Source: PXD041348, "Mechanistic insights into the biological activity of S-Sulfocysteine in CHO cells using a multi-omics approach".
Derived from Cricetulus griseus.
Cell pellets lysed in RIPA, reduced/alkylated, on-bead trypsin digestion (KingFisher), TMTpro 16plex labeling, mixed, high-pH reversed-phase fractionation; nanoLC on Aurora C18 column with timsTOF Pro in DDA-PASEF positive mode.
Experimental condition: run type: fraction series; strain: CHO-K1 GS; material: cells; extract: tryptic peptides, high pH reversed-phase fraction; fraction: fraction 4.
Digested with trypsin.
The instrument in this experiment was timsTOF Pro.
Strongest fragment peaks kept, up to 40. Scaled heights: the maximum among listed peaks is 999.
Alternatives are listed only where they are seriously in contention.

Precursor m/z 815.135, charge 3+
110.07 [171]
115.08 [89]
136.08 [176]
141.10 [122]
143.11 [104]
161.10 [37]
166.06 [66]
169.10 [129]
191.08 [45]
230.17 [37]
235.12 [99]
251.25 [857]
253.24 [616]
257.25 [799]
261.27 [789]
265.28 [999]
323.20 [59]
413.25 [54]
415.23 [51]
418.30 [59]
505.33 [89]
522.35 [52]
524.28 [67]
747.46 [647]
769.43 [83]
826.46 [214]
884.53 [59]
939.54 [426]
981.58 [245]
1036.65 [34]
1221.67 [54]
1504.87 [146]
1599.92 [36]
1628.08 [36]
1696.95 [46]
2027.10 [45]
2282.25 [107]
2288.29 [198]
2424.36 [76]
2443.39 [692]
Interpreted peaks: y2 +AK[TMTpro] (522.35) | y4 +PQ (747.46) | y5 +H (884.53) | y6 +P (981.58) | y12 (1504.87) | b1 +[TMTpro]-I (418.30) | b2 +S (505.33) | b4 +TY (769.43) | b5 +G (826.46) | b6 +L (939.54) | b10 (1221.67) | b14 (1696.95) | parent (2443.39) | internal PAGGIQ (524.28) | H immonium (110.07) | Y immonium (136.08)
Likeliest peptide: [TMTpro]-ISTYGLPAGGIQPHPQAK[TMTpro]
Estimated probability: 99%
Modified residues: a TMTpro tag on the N-terminus and a TMTpro tag on K18; Elemental formula: C99[13C]14H181N25[15N]4O30; Explained intensity: 37%; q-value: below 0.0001; Precursor neutral mass: 2442.383 Da; Residues the ladder does not order: T3-Y4, P7-G10, I11-Q12, P15-Q16, A17-K18